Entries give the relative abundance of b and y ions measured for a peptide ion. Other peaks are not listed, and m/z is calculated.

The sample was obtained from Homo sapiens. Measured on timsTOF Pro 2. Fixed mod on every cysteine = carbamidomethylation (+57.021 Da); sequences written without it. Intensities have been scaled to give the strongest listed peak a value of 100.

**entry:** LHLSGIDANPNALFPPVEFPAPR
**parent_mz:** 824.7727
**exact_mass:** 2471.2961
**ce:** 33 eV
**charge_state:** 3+
mass: 251.150 i: 10 annotation: b2
mass: 272.172 i: 12 annotation: y2
mass: 343.209 i: 8 annotation: y3
mass: 364.234 i: 23 annotation: b3
mass: 404.222 i: 32 annotation: b8^2
mass: 440.262 i: 9 annotation: y4
mass: 451.266 i: 14 annotation: b4
mass: 456.751 i: 22 annotation: y8^2
mass: 505.277 i: 100 annotation: y9^2
mass: 509.769 i: 13 annotation: b10^2
mass: 566.791 i: 18 annotation: b11^2
mass: 578.811 i: 18 annotation: y10^2
mass: 587.330 i: 8 annotation: y5
mass: 602.309 i: 72 annotation: b12^2
mass: 635.353 i: 18 annotation: y11^2
mass: 658.852 i: 60 annotation: b13^2
mass: 716.373 i: 10 annotation: y6
mass: 732.386 i: 32 annotation: b14^2
mass: 736.399 i: 13 annotation: b7
mass: 776.420 i: 19 annotation: y14^2
mass: 807.436 i: 13 annotation: b8
mass: 815.441 i: 8 annotation: y7
mass: 912.494 i: 9 annotation: y8
mass: 921.479 i: 10 annotation: b9
mass: 926.473 i: 31 annotation: y17^2
mass: 943.494 i: 14 annotation: b18^2
mass: 1009.547 i: 59 annotation: y9
mass: 1011.526 i: 16 annotation: y19^2
mass: 1132.575 i: 4 annotation: b11
mass: 1156.615 i: 22 annotation: y10
mass: 1316.696 i: 11 annotation: b13
mass: 1340.736 i: 14 annotation: y12
mass: 1463.764 i: 4 annotation: b14
//

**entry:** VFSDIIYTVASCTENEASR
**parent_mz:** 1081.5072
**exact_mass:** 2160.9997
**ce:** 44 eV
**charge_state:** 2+
mass: 262.151 i: 39 annotation: y2
mass: 333.188 i: 15 annotation: y3
mass: 449.203 i: 62 annotation: b4
mass: 562.287 i: 100 annotation: b5
mass: 576.274 i: 57 annotation: y5
mass: 675.371 i: 55 annotation: b6
mass: 705.316 i: 32 annotation: y6
mass: 806.364 i: 12 annotation: y7
mass: 838.435 i: 56 annotation: b7
mass: 939.482 i: 70 annotation: b8
mass: 966.395 i: 83 annotation: y8
mass: 1038.551 i: 49 annotation: b9
mass: 1053.427 i: 51 annotation: y9
mass: 1109.588 i: 54 annotation: b10
mass: 1124.464 i: 49 annotation: y10
mass: 1223.532 i: 32 annotation: y11
mass: 1324.580 i: 27 annotation: y12
mass: 1487.643 i: 26 annotation: y13
//

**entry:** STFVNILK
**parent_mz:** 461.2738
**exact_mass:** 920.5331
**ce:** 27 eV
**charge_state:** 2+
mass: 260.197 i: 15 annotation: y2
mass: 336.155 i: 15 annotation: b3
mass: 373.281 i: 17 annotation: y3
mass: 435.224 i: 14 annotation: b4
mass: 487.324 i: 61 annotation: y4
mass: 549.267 i: 13 annotation: b5
mass: 586.392 i: 100 annotation: y5
mass: 733.461 i: 76 annotation: y6
mass: 834.508 i: 11 annotation: y7
//

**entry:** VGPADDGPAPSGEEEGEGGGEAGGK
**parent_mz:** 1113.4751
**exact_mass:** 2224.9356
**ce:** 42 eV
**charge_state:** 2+
mass: 261.156 i: 16 annotation: y3
mass: 440.214 i: 38 annotation: b5
mass: 555.241 i: 46 annotation: b6
mass: 632.300 i: 100 annotation: y8
mass: 780.352 i: 38 annotation: b9
//

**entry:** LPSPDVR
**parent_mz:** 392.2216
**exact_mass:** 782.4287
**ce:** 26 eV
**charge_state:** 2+
mass: 211.144 i: 15 annotation: b2
mass: 274.187 i: 89 annotation: y2
mass: 298.176 i: 20 annotation: b3
mass: 389.214 i: 10 annotation: y3
mass: 486.267 i: 51 annotation: y4
mass: 510.256 i: 17 annotation: b5
mass: 573.299 i: 100 annotation: y5
mass: 670.352 i: 60 annotation: y6
//

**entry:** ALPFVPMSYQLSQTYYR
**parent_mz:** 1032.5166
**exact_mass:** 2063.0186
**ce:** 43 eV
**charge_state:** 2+
mass: 282.181 i: 100 annotation: b3
mass: 429.250 i: 35 annotation: b4
mass: 528.318 i: 58 annotation: b5
mass: 930.468 i: 35 annotation: y7
mass: 1536.715 i: 15 annotation: y12
//

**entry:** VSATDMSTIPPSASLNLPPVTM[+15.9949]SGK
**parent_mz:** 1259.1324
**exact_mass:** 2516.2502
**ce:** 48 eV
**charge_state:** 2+
mass: 359.193 i: 72 annotation: b4
mass: 539.249 i: 92 annotation: y5
mass: 735.371 i: 31 annotation: y7
mass: 793.340 i: 62 annotation: b8
mass: 906.424 i: 54 annotation: b9
mass: 1258.598 i: 100 annotation: b13
//

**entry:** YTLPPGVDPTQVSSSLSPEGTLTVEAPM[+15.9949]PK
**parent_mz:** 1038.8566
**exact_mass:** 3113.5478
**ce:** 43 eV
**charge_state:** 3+
mass: 378.202 i: 66 annotation: b3
mass: 475.255 i: 92 annotation: b4
mass: 488.254 i: 52 annotation: y4
mass: 559.291 i: 36 annotation: y5
mass: 572.308 i: 32 annotation: b5
mass: 688.333 i: 16 annotation: y6
mass: 693.353 i: 100 annotation: y13^2
mass: 728.398 i: 63 annotation: b7
mass: 736.869 i: 37 annotation: y14^2
mass: 787.402 i: 49 annotation: y7
mass: 793.411 i: 15 annotation: y15^2
mass: 843.425 i: 49 annotation: b8
mass: 888.450 i: 15 annotation: y8
mass: 973.493 i: 41 annotation: y19^2
mass: 1001.534 i: 51 annotation: y9
mass: 1041.525 i: 63 annotation: b10
mass: 1102.581 i: 30 annotation: y10
mass: 1159.603 i: 30 annotation: y11
mass: 1169.584 i: 36 annotation: b11
mass: 1268.652 i: 38 annotation: b12
mass: 1385.698 i: 37 annotation: y13
//

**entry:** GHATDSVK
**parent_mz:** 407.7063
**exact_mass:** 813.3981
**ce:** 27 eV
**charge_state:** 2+
mass: 246.181 i: 50 annotation: y2
mass: 266.125 i: 53 annotation: b3
mass: 333.213 i: 49 annotation: y3
mass: 367.172 i: 11 annotation: b4
mass: 448.240 i: 22 annotation: y4
mass: 482.199 i: 11 annotation: b5
mass: 549.288 i: 34 annotation: y5
mass: 569.231 i: 37 annotation: b6
mass: 620.325 i: 100 annotation: y6
//